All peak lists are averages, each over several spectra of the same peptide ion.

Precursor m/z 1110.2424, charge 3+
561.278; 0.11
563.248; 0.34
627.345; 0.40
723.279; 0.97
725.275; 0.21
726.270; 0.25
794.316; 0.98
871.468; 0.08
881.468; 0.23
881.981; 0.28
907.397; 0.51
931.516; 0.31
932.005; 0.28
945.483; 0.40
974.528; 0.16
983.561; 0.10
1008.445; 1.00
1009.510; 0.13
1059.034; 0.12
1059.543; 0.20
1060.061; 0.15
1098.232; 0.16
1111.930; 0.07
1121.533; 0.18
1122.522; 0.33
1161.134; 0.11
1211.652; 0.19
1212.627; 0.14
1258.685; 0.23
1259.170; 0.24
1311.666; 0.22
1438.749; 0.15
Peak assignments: 563.25 is y4, 723.28 is y5, 794.32 is y6, 907.40 is y7, 1008.45 is y8, 1121.53 is y9, 561.28 is y9 2+, 945.48 is y17 2+, 1009.51 is y18 2+, 1059.03 is y19 2+, 627.35 is b6, 1311.67 is b12, 1059.54 is y19 2+ iso1, 1060.06 is y19 2+ iso2
ID: GQITNILEEN[+0.9840]VVQPLLVSTSAITLAC[+57.0215]EC[+57.0215]VR (fairly confident, 85%)
PTMs: deamidation on N10, carbamidomethylation on C26 and carbamidomethylation on C28
Calculated mass: 3327.7054 Da
Bonds covered: 10 of 29
Order not fixed by the main ion series: G1-I6, L7-V11, P14-A21, E27-R30

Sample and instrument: Source organism: Zea mays. For these spectra the fragmentation method was CID.